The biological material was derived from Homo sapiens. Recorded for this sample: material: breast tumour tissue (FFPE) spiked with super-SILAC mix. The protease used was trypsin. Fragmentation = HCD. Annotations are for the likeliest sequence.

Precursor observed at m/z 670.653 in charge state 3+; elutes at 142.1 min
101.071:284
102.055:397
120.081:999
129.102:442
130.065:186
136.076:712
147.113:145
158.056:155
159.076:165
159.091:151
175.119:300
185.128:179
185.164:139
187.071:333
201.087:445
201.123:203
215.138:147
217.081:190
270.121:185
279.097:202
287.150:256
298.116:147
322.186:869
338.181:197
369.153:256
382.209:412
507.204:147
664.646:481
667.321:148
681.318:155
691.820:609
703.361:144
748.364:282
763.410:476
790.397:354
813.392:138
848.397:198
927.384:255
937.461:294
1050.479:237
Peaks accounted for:
101.071 a1
102.055 immonium E
120.081 immonium F
159.091 immonium W
175.119 y1
201.087 internal AE
217.081 internal TD
287.150 a2
298.116 b2-NH3
322.186 y2
369.153 b3-NH3
382.209 y6^2
664.646 prec-H2O^3
667.321 b6-H2O
691.820 y12^2
748.364 y13^2
763.410 y6
848.397 y15^2
1050.479 y9
Peptide call: QWAEIGFQGDDPKTDFR (high)
Mods: none | Bonds covered: 7 of 16 | Source protein: ELMO domain-containing protein 2 (ELMOD2, Q8IZ81) | Position in protein: 151-167 | Organism: Homo sapiens | Precursor neutral mass: 2008.937 Da | Order not shown by the fragments: Q1-W2, A3-E4, G6-Q8, G9-D11, P12-D15